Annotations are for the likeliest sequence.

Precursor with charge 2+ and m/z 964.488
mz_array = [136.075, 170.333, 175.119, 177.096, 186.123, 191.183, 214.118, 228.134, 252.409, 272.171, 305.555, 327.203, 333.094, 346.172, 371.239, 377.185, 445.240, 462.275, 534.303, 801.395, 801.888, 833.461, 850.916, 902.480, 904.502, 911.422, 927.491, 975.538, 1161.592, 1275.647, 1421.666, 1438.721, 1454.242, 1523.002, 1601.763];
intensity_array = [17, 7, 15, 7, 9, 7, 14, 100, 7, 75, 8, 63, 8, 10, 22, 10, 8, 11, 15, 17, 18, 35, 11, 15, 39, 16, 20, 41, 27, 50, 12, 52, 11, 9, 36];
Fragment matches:
- 175.119: y1
- 272.171: y2
- 371.239: y3
- 534.303: y4
- 833.461: y7
- 904.502: y8
- 975.538: y9
- 1161.592: y10
- 1275.647: y11
- 1438.721: y12
- 1601.763: y13
- 801.395: y13^2+
- 850.916: y14^2+
- 228.134: b2
- 327.203: b3
- 1421.666: y12-17
- 186.123: NV-28 internal
- 214.118: NV internal
- 377.185: NVY internal
- 136.075: Imm-Y
Likeliest peptide: INVYYNE(+57.02)AAGNKYVPR, probability 0.90
PTMs: carbamidomethylation on E7 | Monoisotopic mass: 1926.9588 Da | Intensity explained: 80% | Backbone bonds with an ion: 12 of 15 | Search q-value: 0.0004 | From protein: Tubulin beta-2A chain (Tubb2a, Q7TMM9) | Location: 47-62 | Neutral mass: 1926.961 Da

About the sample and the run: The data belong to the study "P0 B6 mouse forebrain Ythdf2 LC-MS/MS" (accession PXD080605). Material from Mus musculus was analysed. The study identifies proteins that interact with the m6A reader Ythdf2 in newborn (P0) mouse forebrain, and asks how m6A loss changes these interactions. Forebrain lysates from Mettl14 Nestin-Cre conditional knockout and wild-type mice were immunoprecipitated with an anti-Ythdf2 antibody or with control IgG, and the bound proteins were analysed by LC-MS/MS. Recorded for this sample: strain: C57BL/6; material: forebrain; time: postnatal day 0; genotype: wild type; treatment: Ythdf2 antibody pull-down; extract: co-immunoprecipitation, in-gel digest. Digestion of the proteins employed trypsin. Instrument: Q Exactive Plus (fragmentation by HCD).